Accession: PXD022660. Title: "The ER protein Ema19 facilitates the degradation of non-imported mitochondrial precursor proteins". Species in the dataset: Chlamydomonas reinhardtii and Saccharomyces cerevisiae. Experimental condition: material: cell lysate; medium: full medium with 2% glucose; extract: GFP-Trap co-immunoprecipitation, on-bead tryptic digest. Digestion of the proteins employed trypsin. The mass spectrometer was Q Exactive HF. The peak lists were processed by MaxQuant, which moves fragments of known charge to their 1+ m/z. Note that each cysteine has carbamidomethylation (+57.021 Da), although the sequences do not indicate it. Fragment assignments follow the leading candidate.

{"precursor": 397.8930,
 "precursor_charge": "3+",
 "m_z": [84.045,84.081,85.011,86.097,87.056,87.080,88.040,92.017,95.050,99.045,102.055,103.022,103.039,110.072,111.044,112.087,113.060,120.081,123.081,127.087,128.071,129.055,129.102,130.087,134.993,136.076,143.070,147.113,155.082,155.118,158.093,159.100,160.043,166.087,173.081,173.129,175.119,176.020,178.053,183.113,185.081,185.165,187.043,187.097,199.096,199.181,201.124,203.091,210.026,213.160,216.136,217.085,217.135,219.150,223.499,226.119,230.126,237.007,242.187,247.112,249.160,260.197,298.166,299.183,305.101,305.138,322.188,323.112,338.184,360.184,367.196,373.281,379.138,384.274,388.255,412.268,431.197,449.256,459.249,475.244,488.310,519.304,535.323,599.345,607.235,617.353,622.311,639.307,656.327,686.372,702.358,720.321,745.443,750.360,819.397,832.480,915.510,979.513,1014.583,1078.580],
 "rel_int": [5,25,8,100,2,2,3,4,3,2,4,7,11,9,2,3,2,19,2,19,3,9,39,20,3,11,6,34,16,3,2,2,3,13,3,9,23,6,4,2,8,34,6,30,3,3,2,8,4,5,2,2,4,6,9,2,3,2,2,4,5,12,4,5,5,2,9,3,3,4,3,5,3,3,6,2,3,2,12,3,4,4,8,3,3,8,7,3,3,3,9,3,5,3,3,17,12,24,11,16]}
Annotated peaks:
y1 147.113
y2 260.197
y3 373.281
y4 488.310
y5 617.353
y6 745.443
y7 832.480
y8 979.513
y9 1078.580
b2 213.160
b7 819.397
y1-H2O 129.102
y1-NH3 130.087
y2-H2O 242.187
y5-H2O 599.345
y8-CH4SO 915.510
y9-CH4SO 1014.583
a2 185.165
imm E-H2O 84.045
imm K-NH3 84.081
imm L/I 86.097
imm D 88.040
imm E 102.055
Candidate: LVM(ox)SKEDLLK (confident)
Modifications: oxidation on M3; Calculated mass: 1190.6581 Da; Share of listed intensity explained: 47%; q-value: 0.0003; Observed mass: 1190.657 Da; Stretches of unproven order: none